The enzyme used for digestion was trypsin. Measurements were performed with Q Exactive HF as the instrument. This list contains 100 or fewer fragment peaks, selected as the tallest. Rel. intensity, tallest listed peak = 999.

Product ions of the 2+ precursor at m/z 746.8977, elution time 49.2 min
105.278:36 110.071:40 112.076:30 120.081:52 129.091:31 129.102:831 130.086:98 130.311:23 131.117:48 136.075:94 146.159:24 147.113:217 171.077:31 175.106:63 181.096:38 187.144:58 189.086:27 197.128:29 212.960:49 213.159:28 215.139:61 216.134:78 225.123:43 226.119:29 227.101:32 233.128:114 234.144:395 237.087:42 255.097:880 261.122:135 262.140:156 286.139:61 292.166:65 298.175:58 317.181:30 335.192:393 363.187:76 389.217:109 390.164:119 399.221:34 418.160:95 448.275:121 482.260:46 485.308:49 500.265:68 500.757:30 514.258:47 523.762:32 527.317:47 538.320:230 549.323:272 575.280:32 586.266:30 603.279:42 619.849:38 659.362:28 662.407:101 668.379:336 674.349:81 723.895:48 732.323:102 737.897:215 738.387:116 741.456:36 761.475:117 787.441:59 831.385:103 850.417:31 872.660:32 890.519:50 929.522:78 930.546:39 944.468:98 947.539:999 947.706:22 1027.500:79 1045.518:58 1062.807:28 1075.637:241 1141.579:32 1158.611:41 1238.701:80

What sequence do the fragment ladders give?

The precursor is at m/z 746.8977, its charge is 2+, and its neutral mass is 1491.781 Da.

y-ion series, C-terminus onward, starting at 19.018 (water plus a proton):
y1 147.113: +128.095 = K
y2 234.144: +87.031 = S
y3 335.192: +101.048 = T
y4 448.275: +113.083 = L/I
y5 549.323: +101.048 = T
y6 662.407: +113.084 = L/I
y7 761.475: +99.068 = V
y8 890.519: +129.044 = E
y9 947.539: +57.020 = G
y10 1075.637: +128.098 = K
y11 1238.701: +163.064 = Y
Delta (MH+ - last y): 254.09 = a gap, not read here

Take a proton (1.007) as the start and read the b series from the N-terminus:
b 255.097: +254.090 = a gap, not read here
b 418.160: +163.063 = Y
b 603.279: +185.119 = tentatively G + K, order unknown
b 732.323: +129.044 = E
b 831.385: +99.062 = V
b 944.468: +113.083 = L/I
b 1045.518: +101.050 = T
b 1158.611: +113.093 = L/I
MH+ - H2O - last b ion: 316.17 = a gap, not read here

These singly charged ions give only part of the sequence: {254.090}YKGEVLTLTSK. Any L could be I.

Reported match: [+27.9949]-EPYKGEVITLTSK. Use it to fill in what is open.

[+27.9949]-EP weighs 254.090, for the gap of 254.090.
Total: 1491.782 Da calculated, 1491.781 Da from the precursor.

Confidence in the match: 0.85
Fragment ions:
y1: 147.113
y2: 234.144
y3: 335.192
y4: 448.275
y5: 549.323
y6: 662.407
y7: 761.475
y8: 890.519
y9: 947.539
y10: 1075.637
y10^2+: 538.320
y11: 1238.701
y11^2+: 619.849
y12^2+: 668.379
b2: 255.097
b3: 418.160
b5: 603.279
b6: 732.323
b7: 831.385
b8: 944.468
b9: 1045.518
b10: 1158.611
y1-18: 129.102
y1-17: 130.086
y2-18: 216.134
y3-18: 317.181
y9-18: 929.522
b2-18: 237.087
b9-18: 1027.500
b9-18^2+: 514.258
b10-17: 1141.579
a2: 227.101
a3: 390.164
a5: 575.280
precursor-18^2+: 737.897
precursor-17^2+: 738.387
int. TS-18: 171.077
int. IT-28: 187.144
int. TS: 189.086
int. IT-18: 197.128
int. VI: 213.159
int. IT: 215.139
int. PY-28: 233.128
int. PY: 261.122
int. GEV: 286.139
int. YK: 292.166
int. PYK: 389.217
int. GEVI: 399.221
int. PYKGEV: 674.349
Imm-Y: 136.075